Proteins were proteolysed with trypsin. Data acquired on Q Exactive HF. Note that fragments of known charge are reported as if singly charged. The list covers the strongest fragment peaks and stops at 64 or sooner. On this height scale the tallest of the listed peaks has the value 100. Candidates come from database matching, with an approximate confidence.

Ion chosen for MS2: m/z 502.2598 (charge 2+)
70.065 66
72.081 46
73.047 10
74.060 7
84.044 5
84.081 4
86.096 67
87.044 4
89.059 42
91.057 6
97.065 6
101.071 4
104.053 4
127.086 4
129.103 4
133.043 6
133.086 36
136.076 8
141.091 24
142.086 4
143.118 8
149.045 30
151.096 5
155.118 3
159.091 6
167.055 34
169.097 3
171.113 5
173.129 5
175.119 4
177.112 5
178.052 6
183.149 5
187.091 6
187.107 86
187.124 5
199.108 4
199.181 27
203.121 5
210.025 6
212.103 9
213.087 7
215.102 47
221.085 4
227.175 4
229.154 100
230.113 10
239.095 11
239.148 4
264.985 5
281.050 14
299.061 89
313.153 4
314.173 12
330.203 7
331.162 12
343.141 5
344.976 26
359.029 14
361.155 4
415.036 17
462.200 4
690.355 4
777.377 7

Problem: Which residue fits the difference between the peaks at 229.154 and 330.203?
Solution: The gap comes to 101.049. The residue that fits is threonine (T), residue mass 101.048.

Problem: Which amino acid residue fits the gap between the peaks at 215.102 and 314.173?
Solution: Subtraction gives 99.071, which matches the residue mass of valine (V) (99.068).

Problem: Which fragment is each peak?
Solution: 229.154 is y2, 330.203 is y3, 690.355 is y6, 215.102 is b2, 314.173 is b3, 187.107 is a2, 171.113 is internal-TP-28, 199.108 is internal-TP, 212.103 is internal-TQ-18, 230.113 is internal-TQ, 313.153 is internal-TQT-18, 331.162 is internal-TQT, 343.141 is internal-MTQ-18, 361.155 is internal-MTQ, 462.200 is internal-MTQT, 70.065 is imm(P), 72.081 is imm(V), 74.060 is imm(T), 84.044 is imm(Q-17), 86.096 is imm(L/I), 101.071 is imm(Q), 104.053 is imm(M)

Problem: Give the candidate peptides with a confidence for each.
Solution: DVVMTQTPL, probability 90%

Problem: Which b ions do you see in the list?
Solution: b2 and b3.

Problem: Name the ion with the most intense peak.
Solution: Ion y2 is the peak at m/z 229.154: the last 2 residues (PL), charge 1+.

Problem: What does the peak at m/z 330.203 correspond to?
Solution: At m/z 330.203: y3, corresponding to the last 3 residues (TPL), charge 1+.

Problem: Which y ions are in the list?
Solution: y2, y3 and y6.